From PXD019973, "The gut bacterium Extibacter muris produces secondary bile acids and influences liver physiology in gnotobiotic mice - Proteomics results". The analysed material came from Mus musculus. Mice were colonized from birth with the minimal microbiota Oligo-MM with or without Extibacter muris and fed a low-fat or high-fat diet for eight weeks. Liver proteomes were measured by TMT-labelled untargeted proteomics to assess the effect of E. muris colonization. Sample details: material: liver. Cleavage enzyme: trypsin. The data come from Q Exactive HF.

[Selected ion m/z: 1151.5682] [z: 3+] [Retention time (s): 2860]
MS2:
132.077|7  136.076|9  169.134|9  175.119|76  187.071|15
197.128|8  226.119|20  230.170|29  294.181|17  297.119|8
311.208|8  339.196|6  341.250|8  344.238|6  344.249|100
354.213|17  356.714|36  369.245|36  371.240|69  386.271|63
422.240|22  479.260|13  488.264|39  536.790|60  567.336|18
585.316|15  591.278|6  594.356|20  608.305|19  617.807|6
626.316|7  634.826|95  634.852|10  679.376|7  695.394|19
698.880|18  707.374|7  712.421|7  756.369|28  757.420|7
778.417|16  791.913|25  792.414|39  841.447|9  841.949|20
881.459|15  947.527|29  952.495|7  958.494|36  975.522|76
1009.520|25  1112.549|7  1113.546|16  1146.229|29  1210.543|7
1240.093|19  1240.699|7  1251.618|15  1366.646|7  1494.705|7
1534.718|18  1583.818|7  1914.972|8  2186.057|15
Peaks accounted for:
mz,ion
136.076,Imm-Y
169.134,internal PV-CO
175.119,y1
187.071,internal GE
197.128,internal PV
226.119,internal PQ
230.170,tag ion
294.181,internal PPV
354.213,y3-NH3
356.714,y6(2+)
371.240,y3
386.271,b1
422.240,b5-H2O(2+)
479.260,b6-H2O(2+)
488.264,b6(2+)
536.790,b7(2+)
567.336,y5-NH3
585.316,b8(2+)
594.356,b3-NH3
608.305,internal PPVQGE
626.316,y12-NH3(2+)
634.826,y12(2+)
634.852,b9(2+)
695.394,y6-NH3
698.880,b10(2+)
712.421,y6
756.369,y15(2+)
757.420,b4-NH3
791.913,b12(2+)
792.414,b12(2+)+i
881.459,y8-NH3
947.527,a6
952.495,y9-NH3
958.494,b6-NH3
975.522,b6
1009.520,y10-NH3
1251.618,y12-NH3
1366.646,y13-NH3
1494.705,y15-NH3
Plausible peptides:
#1 (+229.16)-RPQYSNPPVQGEVMEGADNQGAGEQGRPVR: highly likely
PTMs: a TMT 6/10/11-plex tag on the N-terminus; Chemical formula: C141[13C]4H231N46[15N]O49S; Mass error: -0.8 ppm; Intensity explained: 73%; Bond coverage: 12 of 29; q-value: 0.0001; From protein: Y-box-binding protein 1 (Ybx1, P62960); Residues: 203-232; Neutral mass: 3451.683 Da; Stretches of unproven order: P2-N6, G11-E12, V13-E15, G16-D18, N19-E24, Q25-R27, P28-V29